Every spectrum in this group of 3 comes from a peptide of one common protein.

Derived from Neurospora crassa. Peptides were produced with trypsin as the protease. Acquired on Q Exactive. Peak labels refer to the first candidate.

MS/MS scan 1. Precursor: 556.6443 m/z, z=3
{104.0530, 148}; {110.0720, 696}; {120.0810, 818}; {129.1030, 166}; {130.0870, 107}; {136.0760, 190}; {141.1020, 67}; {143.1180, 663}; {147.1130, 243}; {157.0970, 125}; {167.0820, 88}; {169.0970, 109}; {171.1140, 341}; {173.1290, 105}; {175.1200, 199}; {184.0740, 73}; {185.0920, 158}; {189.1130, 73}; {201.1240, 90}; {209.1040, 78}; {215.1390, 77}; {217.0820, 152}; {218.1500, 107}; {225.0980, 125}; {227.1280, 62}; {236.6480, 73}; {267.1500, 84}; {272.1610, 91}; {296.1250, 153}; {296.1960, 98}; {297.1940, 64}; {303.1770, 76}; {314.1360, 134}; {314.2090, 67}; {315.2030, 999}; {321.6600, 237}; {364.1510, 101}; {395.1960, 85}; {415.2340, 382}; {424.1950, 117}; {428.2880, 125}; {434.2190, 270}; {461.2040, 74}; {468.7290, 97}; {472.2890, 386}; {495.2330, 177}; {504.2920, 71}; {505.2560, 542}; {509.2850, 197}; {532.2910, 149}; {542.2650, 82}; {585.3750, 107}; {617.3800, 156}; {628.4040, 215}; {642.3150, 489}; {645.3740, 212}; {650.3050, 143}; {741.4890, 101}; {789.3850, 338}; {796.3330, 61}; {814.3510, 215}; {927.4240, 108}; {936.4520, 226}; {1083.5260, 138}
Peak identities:
- y1 +K, 147.1130
- y2 +A, 218.1500
- y3 +P, 315.2030
- y4 +I, 428.2880
- y6 +SL, 628.4040
- y7 +L, 741.4890
- b2 +SH, 225.0980
- b4 +AQ, 424.1950
- b5 +A, 495.2330
- b8 +FDG, 814.3510
- y1-H2O, 129.1030
- y1-NH3, 130.0870
- y2-NH3, 201.1240
- y3-H2O, 297.1940
- b8-H2O, 796.3330
- int LLS-H2O, 296.1960
- int LLS, 314.2090
- imm H, 110.0720
- imm F, 120.0810
Rank 1: SHAQAFDGLLSLIPAK
Confidence: confident

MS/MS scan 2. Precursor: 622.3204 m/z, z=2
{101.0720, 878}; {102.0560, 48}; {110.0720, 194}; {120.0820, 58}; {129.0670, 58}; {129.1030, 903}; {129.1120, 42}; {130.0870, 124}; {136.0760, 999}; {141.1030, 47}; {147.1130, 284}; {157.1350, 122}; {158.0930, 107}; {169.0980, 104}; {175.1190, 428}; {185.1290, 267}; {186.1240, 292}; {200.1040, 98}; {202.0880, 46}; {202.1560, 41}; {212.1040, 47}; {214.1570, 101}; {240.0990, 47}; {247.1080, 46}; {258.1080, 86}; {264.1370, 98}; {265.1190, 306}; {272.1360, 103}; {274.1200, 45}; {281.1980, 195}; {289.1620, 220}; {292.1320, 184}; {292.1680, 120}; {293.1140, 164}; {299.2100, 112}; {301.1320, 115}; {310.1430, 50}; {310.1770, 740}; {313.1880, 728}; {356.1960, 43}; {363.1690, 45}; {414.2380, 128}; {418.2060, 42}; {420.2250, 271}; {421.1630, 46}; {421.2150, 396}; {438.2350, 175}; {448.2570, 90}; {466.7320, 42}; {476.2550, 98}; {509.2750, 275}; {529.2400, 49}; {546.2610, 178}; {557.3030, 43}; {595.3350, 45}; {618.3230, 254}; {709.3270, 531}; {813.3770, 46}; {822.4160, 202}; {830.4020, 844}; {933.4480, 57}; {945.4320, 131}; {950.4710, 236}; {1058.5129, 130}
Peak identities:
- y1 +R, 175.1190
- y2 +N, 289.1620
- y5 +SEL, 618.3230
- y7 +PD, 830.4020
- y8 +D, 945.4320
- y9 +L, 1058.5129
- b2 +GK, 186.1240
- b3 +L, 299.2100
- b4 +D, 414.2380
- y1-NH3, 158.0930
- y2-NH3, 272.1360
- y7-NH3, 813.3770
- b2-NH3, 169.0980
- b3-H2O, 281.1980
- imm E, 102.0560
- imm R, 129.1120
Rank 1: GKLDPDSELNR
Confidence: confident

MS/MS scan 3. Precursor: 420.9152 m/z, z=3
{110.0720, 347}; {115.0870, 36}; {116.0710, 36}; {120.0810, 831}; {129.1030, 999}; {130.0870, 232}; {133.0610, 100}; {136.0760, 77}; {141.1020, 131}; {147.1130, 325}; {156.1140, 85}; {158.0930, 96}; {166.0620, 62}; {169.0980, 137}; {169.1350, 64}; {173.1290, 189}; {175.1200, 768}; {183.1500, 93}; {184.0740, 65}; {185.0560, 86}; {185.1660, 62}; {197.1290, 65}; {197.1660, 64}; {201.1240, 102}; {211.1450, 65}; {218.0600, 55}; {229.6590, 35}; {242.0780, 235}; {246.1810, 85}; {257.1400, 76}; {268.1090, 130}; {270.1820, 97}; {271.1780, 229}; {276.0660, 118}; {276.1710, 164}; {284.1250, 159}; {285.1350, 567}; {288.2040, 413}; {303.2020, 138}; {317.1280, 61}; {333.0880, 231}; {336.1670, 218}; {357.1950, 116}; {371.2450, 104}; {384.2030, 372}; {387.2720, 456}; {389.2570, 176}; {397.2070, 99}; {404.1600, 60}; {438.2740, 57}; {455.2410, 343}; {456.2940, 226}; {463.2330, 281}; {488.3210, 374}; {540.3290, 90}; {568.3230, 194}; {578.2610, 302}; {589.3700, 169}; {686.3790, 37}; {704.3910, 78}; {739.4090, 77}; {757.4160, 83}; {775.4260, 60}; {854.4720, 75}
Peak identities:
- y1 +R, 175.1200
- y2 +L, 288.2040
- y3 +V, 387.2720
- y4 +T, 488.3210
- y5 +T, 589.3700
- y6 +D, 704.3910
- y7 +A, 775.4260
- b2 +FK, 276.1710
- b3 +L, 389.2570
- y1-NH3, 158.0930
- y2-NH3, 271.1780
- y6-H2O, 686.3790
- y7-H2O, 757.4160
- y8-H2O, 854.4720
- b3-H2O, 371.2450
- int PAD, 284.1250
- int LPAD, 397.2070
- imm F, 120.0810
Rank 1: FKLPADTTVLR
Confidence: confident

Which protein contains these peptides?
SURF6-domain-containing protein (NCU06090, Q7S482).

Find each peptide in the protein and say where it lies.
SHAQAFDGLLSLIPAK (12-27), GKLDPDSELNR (54-64), FKLPADTTVLR (265-275).

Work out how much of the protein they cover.
The covered part amounts to 38 of 531 residues (7%).